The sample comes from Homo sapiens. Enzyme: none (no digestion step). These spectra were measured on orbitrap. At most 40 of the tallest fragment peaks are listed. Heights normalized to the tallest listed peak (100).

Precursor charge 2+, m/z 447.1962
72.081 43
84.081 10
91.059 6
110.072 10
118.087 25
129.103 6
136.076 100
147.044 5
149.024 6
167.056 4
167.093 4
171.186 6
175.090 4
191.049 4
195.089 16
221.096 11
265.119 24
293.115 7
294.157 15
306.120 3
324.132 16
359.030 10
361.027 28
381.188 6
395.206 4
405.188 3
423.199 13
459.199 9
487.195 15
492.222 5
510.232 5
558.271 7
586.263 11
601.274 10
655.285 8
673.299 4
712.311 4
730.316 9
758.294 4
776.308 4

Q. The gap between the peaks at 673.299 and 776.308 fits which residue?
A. The peaks are 103.009 apart, matching cysteine (C) with residue mass 103.009.

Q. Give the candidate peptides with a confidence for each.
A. YEGHVSCV 99%

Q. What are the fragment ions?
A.
72.08: immonium V
110.07: immonium H
118.09: y1+
136.08: immonium Y
167.09: int(GH-CO)
191.05: int(SC)
195.09: int(GH)
221.10: y2+
265.12: a2+
293.12: b2+
294.16: int(GHV)
306.12: int(EGH-H2O)
324.13: int(EGH)
381.19: int(GHVS)
423.20: int(EGHV)
459.20: a4+
487.20: b4+
558.27: a5+
586.26: b5+
601.27: y6+
655.29: b6-H2O+
673.30: b6+
712.31: y7-H2O+
730.32: y7+
758.29: b7-H2O+
776.31: b7+

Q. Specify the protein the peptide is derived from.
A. Myotrophin (MTPN, P58546), residues 77 to 84.